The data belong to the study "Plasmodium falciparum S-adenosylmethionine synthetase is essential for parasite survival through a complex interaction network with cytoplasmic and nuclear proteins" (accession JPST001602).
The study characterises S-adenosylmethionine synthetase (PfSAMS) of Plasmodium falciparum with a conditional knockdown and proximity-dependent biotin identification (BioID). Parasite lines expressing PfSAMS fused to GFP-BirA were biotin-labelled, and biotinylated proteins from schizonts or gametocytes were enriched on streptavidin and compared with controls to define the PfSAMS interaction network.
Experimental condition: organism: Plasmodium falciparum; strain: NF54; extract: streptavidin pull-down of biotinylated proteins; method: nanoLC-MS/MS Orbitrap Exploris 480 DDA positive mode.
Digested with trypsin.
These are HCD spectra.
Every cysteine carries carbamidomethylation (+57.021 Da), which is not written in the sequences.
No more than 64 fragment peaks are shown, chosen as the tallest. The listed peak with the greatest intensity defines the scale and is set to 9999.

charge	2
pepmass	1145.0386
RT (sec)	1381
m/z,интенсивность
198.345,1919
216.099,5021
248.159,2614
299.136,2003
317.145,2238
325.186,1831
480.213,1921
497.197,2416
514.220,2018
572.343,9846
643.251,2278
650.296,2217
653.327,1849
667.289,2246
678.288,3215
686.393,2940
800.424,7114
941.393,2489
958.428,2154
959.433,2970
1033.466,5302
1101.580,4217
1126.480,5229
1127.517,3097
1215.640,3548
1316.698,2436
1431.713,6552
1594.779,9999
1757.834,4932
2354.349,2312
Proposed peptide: TNTTNYYDTNSTINNPNITK (prob. 0.99)
Molecular formula: C96H149N27O38
Precursor mass error: +3.0 ppm
Share of listed intensity explained: 64%
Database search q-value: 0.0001
Observed mass: 2288.063 Da
Interpreted peaks: 216.099 b2, 248.159 y2, 299.136 b3-18, 317.145 b3, 325.186 internal-PNI, 480.213 internal-TTNY, 514.220 b5-18, 572.343 y5, 686.393 y6, 800.424 y7, 1101.580 y10, 1215.640 y11, 1316.698 y12, 1431.713 y13, 1594.779 y14, 1757.834 y15